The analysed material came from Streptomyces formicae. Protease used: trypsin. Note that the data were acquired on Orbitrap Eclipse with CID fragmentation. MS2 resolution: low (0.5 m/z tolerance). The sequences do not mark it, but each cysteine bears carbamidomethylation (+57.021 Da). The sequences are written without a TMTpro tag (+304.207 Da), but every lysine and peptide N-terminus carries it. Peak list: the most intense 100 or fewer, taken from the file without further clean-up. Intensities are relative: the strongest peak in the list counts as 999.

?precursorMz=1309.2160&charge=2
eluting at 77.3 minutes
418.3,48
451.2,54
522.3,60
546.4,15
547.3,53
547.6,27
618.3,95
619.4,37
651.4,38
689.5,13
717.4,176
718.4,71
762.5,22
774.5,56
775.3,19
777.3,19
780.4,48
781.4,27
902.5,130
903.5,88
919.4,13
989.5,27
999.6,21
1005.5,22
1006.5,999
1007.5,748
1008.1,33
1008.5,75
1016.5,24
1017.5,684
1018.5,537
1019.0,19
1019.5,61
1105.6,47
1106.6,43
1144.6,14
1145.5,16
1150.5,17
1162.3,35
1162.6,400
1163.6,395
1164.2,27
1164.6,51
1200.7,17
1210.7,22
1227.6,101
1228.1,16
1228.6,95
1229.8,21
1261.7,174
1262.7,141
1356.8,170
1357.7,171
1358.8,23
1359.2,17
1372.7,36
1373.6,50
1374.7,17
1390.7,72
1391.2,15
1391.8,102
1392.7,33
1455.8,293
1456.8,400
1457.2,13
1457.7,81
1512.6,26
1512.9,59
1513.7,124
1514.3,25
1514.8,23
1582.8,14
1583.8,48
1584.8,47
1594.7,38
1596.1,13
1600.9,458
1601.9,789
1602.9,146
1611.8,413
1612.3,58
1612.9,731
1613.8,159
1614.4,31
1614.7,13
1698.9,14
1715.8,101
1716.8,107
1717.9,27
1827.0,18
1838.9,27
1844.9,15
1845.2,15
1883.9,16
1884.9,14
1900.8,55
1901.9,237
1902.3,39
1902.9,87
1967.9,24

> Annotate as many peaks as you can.
mz,ion
451.2,y1 +K
522.3,y2 +A
651.4,y3 +E
780.4,y4 +E
1006.5,y6 +PE
1105.6,y7 +V
1162.6,y8 +G
1261.7,y9 +V
1390.7,y10 +E
1600.9,y12 +PI
1715.8,y13 +D
418.3,b1 +I
547.3,b2 +E
618.3,b3 +A
717.4,b4 +V
774.5,b5 +G
902.5,b6 +Q
1017.5,b7 +D
1227.6,b9 +PI
1356.8,b10 +E
1455.8,b11 +V
1512.9,b12 +G
1611.8,b13 +V
762.5,y4-H2O
1372.7,y10-H2O
1373.6,y10-NH3
1582.8,y12-H2O
999.6,b7-H2O
1210.7,b9-NH3
619.4,b3 M+1
718.4,b4 M+1
781.4,y4 M+1
903.5,b6 M+1
1007.5,y6 M+1
1018.5,b7 M+1
1262.7,y9 M+1
1357.7,b10 M+1
1374.7,y10-NH3 M+1
1716.8,y13 M+1

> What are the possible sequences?
IEAVGQDPIEVGVPEEEAK [very high]

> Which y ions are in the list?
y1, y2, y3, y4, y6, y7, y8, y9, y10, y12 and y13.